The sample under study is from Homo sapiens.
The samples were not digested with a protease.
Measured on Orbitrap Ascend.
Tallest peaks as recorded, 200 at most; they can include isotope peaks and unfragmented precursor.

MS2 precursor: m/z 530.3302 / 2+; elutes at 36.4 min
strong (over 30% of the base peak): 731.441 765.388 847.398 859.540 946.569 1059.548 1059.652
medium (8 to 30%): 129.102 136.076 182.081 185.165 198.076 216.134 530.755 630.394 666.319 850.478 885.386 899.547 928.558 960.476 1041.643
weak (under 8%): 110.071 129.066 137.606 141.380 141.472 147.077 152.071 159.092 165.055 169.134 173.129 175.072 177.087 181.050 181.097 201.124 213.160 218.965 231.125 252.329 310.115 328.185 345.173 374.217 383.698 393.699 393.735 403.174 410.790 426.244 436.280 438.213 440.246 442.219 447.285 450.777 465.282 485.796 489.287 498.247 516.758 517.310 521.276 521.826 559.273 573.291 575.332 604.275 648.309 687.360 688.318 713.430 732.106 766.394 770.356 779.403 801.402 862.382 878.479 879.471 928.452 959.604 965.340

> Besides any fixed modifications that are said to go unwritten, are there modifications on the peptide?
No.

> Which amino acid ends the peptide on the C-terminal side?
Residue: leucine or isoleucine (L/I).

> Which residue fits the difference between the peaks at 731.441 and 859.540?
A residue mass of 128.095, that of lysine (K), matches the observed gap of 128.099.

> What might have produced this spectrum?
ISKTLQRTL (0.99)

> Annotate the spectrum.
173.129 a2
201.124 b2
517.310 y4
630.394 y5
713.430 y6-H2O
731.441 y6
859.540 y7
928.558 b8
946.569 y8
1059.652 parent

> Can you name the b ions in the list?
b2 and b8.

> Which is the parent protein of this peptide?
U4/U6 small nuclear ribonucleoprotein Prp31 (PRPF31, Q8WWY3), residues 420 to 428.

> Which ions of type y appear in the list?
y4, y5, y6, y7 and y8.